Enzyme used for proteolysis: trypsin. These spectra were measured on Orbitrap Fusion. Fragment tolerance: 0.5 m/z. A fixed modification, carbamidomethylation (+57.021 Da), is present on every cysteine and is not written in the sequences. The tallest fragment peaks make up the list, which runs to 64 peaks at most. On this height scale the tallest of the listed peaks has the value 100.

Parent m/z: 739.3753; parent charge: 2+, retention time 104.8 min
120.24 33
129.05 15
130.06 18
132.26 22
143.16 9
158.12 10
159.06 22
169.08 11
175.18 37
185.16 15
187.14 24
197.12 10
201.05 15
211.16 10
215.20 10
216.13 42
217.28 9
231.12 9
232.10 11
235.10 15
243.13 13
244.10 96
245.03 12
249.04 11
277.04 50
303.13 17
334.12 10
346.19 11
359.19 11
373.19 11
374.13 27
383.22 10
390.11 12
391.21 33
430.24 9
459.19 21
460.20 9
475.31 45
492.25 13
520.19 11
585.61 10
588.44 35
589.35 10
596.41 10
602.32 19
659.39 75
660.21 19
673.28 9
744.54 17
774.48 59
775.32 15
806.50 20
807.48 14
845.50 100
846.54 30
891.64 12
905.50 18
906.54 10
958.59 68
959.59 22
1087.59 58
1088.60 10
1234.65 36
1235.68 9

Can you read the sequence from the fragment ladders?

The precursor ion at m/z 739.3753 carries charge 2+, so its neutral mass is 1476.736 Da.

For the y series, read from the C-terminus and start from water plus a proton (19.018):
y1 175.18: +156.16 = R
y2 232.10: +56.92 = G
y3 303.13: +71.03 = A
y4 374.13: +71.00 = A
y5 475.31: +101.18 = T
y6 588.44: +113.13 = L/I
y7 659.39: +70.95 = A
y8 774.48: +115.09 = D
y9 845.50: +71.02 = A
y10 958.59: +113.09 = L/I
y11 1087.59: +129.00 = E
y12 1234.65: +147.06 = F
Last y ion to whole peptide (MH+): 243.09 = possibly D + K/Q, or E + N, or G + W, or R + S

b ions in order from the N-terminus, measured from a proton (1.007):
b2 244.10: +243.09 = possibly D + K/Q, or E + N, or G + W, or R + S
b3 391.21: +147.11 = F
b4 520.19: +128.98 = E

So far the sequence reads <gap 243.09>FELADALTAAGR, with masses in place of the unread parts. I and L are not distinguished.

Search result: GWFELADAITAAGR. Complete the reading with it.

The gap of 243.09 is GW, calculated 243.101.
Calculated mass 1476.736 Da; observed 1476.736 Da.

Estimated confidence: firm, 99%
Ion assignments:
- 175.18: y1+
- 232.10: y2+
- 303.13: y3+
- 374.13: y4+
- 475.31: y5+
- 588.44: y6+
- 659.39: y7+
- 774.48: y8+
- 845.50: y9+
- 958.59: y10+
- 1087.59: y11+
- 1234.65: y12+
- 244.10: b2+
- 391.21: b3+
- 520.19: b4+
- 158.12: y1-NH3+
- 215.20: y2-NH3+
- 373.19: b3-H2O+
- 216.13: a2+
- 492.25: a4+
- 120.24: immonium F
- 159.06: immonium W
- 589.35: y6+ isotope
- 660.21: y7+ isotope
- 775.32: y8+ isotope
- 846.54: y9+ isotope
- 959.59: y10+ isotope
- 1088.60: y11+ isotope
- 1235.68: y12+ isotope